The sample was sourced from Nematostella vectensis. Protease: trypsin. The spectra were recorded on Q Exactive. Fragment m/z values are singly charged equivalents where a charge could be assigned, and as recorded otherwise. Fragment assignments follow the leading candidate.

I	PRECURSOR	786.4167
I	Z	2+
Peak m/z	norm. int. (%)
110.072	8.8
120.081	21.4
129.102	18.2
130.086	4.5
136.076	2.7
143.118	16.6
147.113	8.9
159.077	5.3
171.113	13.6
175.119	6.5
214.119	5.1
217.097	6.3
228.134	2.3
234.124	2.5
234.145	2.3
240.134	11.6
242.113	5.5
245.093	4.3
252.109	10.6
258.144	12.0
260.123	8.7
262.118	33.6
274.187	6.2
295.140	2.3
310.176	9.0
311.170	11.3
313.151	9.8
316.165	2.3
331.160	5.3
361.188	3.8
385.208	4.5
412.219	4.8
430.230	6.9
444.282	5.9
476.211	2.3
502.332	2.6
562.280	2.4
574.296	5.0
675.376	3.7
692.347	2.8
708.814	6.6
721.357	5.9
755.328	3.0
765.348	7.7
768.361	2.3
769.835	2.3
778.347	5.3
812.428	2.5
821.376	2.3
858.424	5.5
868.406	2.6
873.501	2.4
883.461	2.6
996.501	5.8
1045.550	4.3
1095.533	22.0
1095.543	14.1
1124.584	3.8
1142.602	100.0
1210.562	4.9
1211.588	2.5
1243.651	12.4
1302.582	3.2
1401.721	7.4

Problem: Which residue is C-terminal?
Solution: K, lysine.

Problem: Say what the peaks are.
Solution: {"y1+ +K": 147.113, "y4+ +NLK": 502.332, "y7+ +ELE": 873.501, "y9+ +GD": 1045.550, "y10+ +P": 1142.602, "y11+ +T": 1243.651, "y13+ +SA": 1401.721, "b2+ +AV": 171.113, "b3+ +S": 258.144, "b5+ +AT": 430.230, "y1-H2O+": 129.102, "y1-NH3+": 130.086, "y10-H2O+": 1124.584, "b3-H2O+": 240.134, "b4-H2O+": 311.170, "b5-H2O+": 412.219, "a2+": 143.118, "int SA": 159.077, "int NL": 228.134, "int SAT-H2O": 242.113, "int SAT": 260.123}

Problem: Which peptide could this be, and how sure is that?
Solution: {"AVSATPGDELENLKK": 0.99}

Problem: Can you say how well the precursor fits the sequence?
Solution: -0.9 ppm, based on a calculated m/z of 786.4174.

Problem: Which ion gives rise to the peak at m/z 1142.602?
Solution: Identity of m/z 1142.602: y10+ - the last 10 residues (PGDELENLKK), charge 1+.